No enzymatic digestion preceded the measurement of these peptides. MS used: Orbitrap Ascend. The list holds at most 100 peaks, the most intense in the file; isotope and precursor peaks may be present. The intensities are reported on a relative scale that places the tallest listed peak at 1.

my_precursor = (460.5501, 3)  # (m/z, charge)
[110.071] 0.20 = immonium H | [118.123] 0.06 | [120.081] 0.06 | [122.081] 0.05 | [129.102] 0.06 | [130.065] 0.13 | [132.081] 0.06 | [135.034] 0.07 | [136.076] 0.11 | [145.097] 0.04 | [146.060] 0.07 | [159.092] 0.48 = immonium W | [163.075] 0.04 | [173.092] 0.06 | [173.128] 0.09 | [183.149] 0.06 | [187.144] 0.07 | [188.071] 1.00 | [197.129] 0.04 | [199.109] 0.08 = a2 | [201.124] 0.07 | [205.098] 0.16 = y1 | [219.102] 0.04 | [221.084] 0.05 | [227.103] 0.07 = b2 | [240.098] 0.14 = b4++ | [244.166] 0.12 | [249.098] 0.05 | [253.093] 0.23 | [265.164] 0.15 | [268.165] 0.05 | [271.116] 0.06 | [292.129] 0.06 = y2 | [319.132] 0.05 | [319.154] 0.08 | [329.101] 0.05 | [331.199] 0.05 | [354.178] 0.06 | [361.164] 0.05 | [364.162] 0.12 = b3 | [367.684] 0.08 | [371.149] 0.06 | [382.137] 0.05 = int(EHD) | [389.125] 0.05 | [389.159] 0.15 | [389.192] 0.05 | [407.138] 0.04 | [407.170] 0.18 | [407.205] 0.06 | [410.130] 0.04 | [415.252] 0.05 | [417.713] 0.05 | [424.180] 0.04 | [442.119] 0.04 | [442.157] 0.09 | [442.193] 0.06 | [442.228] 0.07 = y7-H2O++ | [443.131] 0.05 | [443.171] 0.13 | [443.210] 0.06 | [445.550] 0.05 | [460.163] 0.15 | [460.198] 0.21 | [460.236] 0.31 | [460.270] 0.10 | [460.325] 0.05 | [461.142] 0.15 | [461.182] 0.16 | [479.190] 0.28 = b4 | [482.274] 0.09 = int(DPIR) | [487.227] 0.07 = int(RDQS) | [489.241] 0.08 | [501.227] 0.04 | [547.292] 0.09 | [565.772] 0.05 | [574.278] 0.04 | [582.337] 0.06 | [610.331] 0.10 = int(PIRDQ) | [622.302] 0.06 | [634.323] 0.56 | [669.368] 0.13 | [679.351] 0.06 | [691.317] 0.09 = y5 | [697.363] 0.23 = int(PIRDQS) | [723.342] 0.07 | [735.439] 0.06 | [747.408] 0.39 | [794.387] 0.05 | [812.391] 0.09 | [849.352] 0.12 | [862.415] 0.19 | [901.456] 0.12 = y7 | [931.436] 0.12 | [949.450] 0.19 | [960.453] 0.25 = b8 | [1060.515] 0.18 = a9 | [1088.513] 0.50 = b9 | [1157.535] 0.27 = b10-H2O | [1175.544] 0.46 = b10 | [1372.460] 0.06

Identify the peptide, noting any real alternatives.
PEHDPIRDQSW, confident, 99%

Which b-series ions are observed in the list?
b2, b3, b4, b8, b9 and b10.

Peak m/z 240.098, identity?
You are looking at b4++ at m/z 240.098, which corresponds to the first 4 residues (PEHD), charge 2+.

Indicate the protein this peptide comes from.
Probable JmjC domain-containing histone demethylation protein 2C (JMJD1C, Q15652), residues 2419 to 2429.